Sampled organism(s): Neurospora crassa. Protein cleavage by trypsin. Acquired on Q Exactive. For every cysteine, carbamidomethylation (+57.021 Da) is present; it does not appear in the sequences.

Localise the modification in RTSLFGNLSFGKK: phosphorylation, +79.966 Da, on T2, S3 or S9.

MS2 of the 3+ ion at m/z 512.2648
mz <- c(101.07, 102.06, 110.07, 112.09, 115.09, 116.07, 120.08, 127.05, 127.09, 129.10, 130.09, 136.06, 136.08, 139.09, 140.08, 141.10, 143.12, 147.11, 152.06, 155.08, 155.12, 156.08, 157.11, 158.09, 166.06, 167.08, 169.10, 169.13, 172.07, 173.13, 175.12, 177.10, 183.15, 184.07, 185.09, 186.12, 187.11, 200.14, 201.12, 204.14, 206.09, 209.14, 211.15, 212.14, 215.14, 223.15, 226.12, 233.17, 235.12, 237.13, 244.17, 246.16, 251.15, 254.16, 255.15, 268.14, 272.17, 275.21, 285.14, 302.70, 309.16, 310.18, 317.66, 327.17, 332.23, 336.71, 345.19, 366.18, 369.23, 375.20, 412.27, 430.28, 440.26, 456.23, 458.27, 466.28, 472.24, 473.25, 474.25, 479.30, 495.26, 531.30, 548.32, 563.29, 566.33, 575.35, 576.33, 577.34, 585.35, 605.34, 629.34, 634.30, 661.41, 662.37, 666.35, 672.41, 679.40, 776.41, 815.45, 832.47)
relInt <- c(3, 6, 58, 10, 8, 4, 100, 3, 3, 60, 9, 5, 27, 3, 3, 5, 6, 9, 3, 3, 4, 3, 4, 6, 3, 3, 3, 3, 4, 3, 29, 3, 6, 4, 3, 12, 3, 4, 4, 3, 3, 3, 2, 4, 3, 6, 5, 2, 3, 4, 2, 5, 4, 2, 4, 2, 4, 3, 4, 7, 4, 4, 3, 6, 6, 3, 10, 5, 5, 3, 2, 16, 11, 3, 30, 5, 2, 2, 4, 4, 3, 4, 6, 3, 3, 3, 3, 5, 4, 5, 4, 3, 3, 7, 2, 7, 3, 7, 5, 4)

It is S9, and not S3, that fits b3 at 345.19, b4 at 458.27 and b6 at 662.37. Ion evidence (b3 at 345.19, b4 at 458.27 and b6 at 662.37) fits S9, not T2. With the modification at S9, the peptide reads RTSLFGNLS(+79.97)FGKK.

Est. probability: 99%
Identified fragments: R-NH3 immonium 112.09 | F immonium 120.08 | y1-H2O 129.10 | y1-NH3 130.09 | y1 147.11 | y2 275.21 | b3-H2O 327.17 | y3 332.23 | b3 345.19 | a4 430.28 | b4-H2O 440.26 | b4 458.27 | y4 479.30 | y5-H3PO4 548.32 | a5 577.34 | b5 605.34 | y6-H3PO4 661.41 | b6 662.37 | b7 776.41 | y8-H3PO4 832.47